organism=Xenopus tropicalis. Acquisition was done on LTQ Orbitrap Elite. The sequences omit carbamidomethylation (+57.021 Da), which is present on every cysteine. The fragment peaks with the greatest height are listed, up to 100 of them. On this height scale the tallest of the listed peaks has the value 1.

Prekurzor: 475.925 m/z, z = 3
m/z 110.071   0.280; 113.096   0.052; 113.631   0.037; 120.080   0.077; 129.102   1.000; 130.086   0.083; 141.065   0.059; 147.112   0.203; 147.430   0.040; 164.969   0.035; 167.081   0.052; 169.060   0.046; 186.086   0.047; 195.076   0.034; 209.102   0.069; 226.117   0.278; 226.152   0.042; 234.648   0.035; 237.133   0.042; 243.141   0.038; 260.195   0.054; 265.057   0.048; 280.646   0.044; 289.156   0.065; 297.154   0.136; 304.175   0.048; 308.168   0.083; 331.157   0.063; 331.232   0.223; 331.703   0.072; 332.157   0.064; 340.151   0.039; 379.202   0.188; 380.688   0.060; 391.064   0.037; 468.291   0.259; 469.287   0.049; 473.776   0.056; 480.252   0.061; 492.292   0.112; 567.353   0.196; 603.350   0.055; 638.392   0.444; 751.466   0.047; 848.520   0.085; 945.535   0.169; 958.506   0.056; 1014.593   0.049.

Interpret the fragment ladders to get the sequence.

The precursor, m/z 475.925 with charge state 3+, has neutral mass 1424.753 Da.

From the C-terminus, the y series, with water plus one proton (19.018) as its origin:
y1 147.112: +128.094 = K
y2 260.195: +113.083 = L/I
y3 331.232: +71.037 = A
y4 468.291: +137.059 = H
y5 567.353: +99.062 = V
y6 638.392: +71.039 = A
y7 751.466: +113.074 = L/I
y8 848.520: +97.054 = P
Subtracting the last y ion from MH+: 577.24 = an unassigned stretch

Sequence with mass gaps: (577.24 Da)PLAVHALK. Any L could be I.

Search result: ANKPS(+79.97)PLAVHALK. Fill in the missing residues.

The gap of 577.24 is ANKPS(+79.97), calculated 577.226.
Total: 1424.754 Da calculated, 1424.753 Da from the precursor.

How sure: 0.99
Annotated peaks:
- y1, 147.112
- y2, 260.195
- y3, 331.232
- y4, 468.291
- y4++, 234.648
- y5, 567.353
- y6, 638.392
- y7, 751.466
- y8, 848.520
- b2, 186.086
- y1-H2O, 129.102
- y1-NH3, 130.086
- y10-H3PO4, 1014.593
- b2-NH3, 169.060
- b3-NH3, 297.154
- b5-H3PO4, 480.252
- b6-H3PO4++, 289.156
- int. HA, 209.102
- int. KP, 226.152
- int. VH, 237.133
- int. NK, 243.141
- int. PS(+79.97), 265.057
- int. AVH, 308.168
- int. AVHA, 379.202
- imm. H, 110.071
- y4 13C, 469.287